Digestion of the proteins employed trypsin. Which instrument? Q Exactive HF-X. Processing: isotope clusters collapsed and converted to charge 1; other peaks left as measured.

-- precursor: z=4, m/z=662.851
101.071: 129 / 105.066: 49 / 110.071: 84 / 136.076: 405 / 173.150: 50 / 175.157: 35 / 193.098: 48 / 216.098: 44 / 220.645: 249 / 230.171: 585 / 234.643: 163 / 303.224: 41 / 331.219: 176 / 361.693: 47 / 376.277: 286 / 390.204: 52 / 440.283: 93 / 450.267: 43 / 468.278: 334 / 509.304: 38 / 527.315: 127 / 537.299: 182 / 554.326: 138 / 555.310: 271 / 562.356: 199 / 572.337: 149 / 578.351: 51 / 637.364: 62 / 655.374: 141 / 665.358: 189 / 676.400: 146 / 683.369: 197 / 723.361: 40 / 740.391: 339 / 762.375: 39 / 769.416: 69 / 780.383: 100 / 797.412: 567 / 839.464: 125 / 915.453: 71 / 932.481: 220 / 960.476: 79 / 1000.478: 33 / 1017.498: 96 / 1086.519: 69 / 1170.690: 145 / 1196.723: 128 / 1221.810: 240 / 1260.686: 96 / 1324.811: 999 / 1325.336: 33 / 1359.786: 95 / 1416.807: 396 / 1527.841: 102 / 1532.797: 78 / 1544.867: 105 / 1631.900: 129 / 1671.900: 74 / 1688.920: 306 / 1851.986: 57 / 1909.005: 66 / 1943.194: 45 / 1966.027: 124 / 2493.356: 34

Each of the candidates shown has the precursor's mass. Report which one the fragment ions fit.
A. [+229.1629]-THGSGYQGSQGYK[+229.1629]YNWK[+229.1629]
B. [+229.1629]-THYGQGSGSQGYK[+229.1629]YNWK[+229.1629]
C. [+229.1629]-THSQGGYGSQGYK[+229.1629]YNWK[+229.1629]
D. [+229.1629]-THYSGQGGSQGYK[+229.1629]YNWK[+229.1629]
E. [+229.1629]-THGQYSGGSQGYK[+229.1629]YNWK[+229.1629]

Answer: C

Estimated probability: 0.99
Peak identities:
230.171,cleaved tag
797.412,b6
136.076,imm Y
1416.807,y7
740.391,b5
468.278,b2
1688.920,y10
376.277,y1
555.310,b3
932.481,a7
562.356,y2
683.369,b4
665.358,b4-H2O
537.299,b3-H2O
331.219,b1
234.643,b2(2+)
676.400,y3
655.374,a4
1631.900,y9
101.071,imm Q
1196.723,y5
527.315,a3
839.464,y4
1966.027,y13
1544.867,y8
1527.841,y8-NH3
780.383,b6-NH3
1017.498,b8
1359.786,y6
440.283,a2
110.071,imm H
960.476,b7
1671.900,y10-NH3
1086.519,b9-H2O
769.416,a6
1909.005,y12
1851.986,y11
390.204,b6-H2O(2+)
578.351,internal GYK[+229.1629]
361.693,b5-H2O(2+)
216.098,internal SQ
450.267,b2-H2O
303.224,a1
723.361,b5-NH3
1000.478,b8-NH3